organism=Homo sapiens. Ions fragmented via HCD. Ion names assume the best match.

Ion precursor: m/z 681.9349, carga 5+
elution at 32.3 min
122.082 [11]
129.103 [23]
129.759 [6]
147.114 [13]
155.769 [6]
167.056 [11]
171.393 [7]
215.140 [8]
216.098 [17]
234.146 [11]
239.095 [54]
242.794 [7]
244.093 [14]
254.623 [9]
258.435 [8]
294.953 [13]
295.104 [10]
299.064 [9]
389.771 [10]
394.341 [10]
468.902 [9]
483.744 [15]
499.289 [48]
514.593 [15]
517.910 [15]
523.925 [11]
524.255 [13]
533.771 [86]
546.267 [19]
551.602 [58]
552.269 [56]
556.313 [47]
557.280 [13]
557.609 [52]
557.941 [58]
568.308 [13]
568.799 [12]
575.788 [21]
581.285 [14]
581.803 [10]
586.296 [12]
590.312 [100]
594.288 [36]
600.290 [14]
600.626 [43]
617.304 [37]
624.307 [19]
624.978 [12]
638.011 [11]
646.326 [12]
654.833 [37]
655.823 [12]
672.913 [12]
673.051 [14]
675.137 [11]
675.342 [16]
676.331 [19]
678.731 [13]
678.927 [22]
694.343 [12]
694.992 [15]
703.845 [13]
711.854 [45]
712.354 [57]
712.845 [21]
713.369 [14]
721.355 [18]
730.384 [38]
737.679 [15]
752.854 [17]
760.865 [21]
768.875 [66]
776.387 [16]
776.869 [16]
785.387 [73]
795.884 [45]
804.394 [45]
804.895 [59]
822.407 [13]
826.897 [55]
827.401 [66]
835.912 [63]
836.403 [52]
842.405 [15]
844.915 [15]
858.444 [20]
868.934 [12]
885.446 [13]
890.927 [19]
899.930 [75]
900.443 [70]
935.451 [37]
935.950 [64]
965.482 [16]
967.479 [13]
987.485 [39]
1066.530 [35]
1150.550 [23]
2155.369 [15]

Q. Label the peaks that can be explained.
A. y1 +K = 147.114, y2 +S = 234.146, y5 +PPA = 499.289, y6 +G = 556.313, y10 = 965.482, y11 +T = 1066.530, y11(2+) = 533.771, y12(2+) +L = 590.312, y13(2+) +E = 654.833, y14(2+) +N = 711.854, y15(2+) +N = 768.875, y16(2+) +A = 804.394, b2(2+) +KK = 129.103, b9(2+) = 568.308, b13(2+) = 785.387, b13(3+) = 523.925, b14(2+) +T = 835.912, b14(3+) = 557.609, b15(2+) +Q = 899.930, b15(3+) = 600.290, b16(2+) +A = 935.451, y12-NH3(2+) = 581.803, y13-NH3(2+) = 646.326, y16-NH3(2+) = 795.884, b6-H2O = 730.384, b12-NH3(2+) = 712.354, b13-NH3(2+) = 776.869, b14-H2O(2+) = 826.897, b14-NH3(2+) = 827.401, b15-H2O(2+) = 890.927, int LT = 215.140, int QS = 216.098, int NE = 244.093, b13(3+)+i = 524.255, b14(3+)+i = 557.941, y16(2+)+i = 804.895, b16(2+)+i = 935.950

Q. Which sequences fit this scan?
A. KKFEQSHLHMSSETQANNELTTNGHGPPASK - 0.99

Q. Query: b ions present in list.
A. b2, b9, b13, b14, b15 and b16.

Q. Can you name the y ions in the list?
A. y1, y2, y5, y6, y10, y11, y12, y13, y14, y15 and y16.

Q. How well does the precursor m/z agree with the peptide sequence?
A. Calculated m/z 681.9306 implies an error of +6.3 ppm.

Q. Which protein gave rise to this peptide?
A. DNA polymerase delta subunit 3 (POLD3, Q15054), residues 153 to 183.